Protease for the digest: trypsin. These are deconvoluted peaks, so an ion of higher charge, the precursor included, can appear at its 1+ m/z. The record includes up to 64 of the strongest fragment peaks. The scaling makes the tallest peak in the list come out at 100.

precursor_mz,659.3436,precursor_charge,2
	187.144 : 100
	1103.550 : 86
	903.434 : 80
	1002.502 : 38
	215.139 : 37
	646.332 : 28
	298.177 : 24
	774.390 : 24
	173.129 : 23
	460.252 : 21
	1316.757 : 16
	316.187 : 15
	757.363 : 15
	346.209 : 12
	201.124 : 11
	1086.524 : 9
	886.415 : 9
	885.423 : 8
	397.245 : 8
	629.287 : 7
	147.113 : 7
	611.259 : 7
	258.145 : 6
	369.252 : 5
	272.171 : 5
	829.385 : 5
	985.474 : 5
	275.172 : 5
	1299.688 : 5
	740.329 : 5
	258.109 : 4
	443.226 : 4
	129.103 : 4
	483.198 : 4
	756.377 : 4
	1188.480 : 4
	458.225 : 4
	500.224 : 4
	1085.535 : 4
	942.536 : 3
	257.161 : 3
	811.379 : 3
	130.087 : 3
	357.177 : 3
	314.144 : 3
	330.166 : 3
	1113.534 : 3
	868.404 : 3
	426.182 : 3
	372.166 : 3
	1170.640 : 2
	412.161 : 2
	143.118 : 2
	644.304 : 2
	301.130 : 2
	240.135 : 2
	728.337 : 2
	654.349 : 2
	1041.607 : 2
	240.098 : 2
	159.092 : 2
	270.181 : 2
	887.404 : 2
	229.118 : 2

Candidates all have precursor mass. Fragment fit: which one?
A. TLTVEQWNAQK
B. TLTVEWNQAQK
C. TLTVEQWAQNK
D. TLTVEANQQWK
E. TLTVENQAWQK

The peptide is TLTVEQWNAQK (A). The number of matched b and y ions is 11 for A, 9 for B, 9 for C, 7 for D and 8 for E.

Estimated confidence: 99%
Interpreted peaks: {"a2": 187.144, "y9": 1103.550, "y7": 903.434, "y8": 1002.502, "b2": 215.139, "y5": 646.332, "b3-18": 298.177, "y6": 774.390, "int TV-28": 173.129, "y4": 460.252, "b3": 316.187, "y6-17": 757.363, "y3": 346.209, "int TV": 201.124, "y9-17": 1086.524, "y7-17": 886.415, "y7-18": 885.423, "b4-18": 397.245, "y1": 147.113, "y2-17": 258.145, "y8-17": 985.474, "y2": 275.172, "int EQ": 258.109, "y4-17": 443.226, "y1-18": 129.103, "int TVEQ": 458.225, "int QWNA": 500.224, "y9-18": 1085.535, "y2-18": 257.161, "y1-17": 130.087, "int VEQ": 357.177, "int NAQ": 314.144, "int TVE": 330.166, "int WNA": 372.166, "int WN": 301.130, "b6-18": 654.349, "int EQ-18": 240.098, "imm(W)": 159.092, "int VE": 229.118}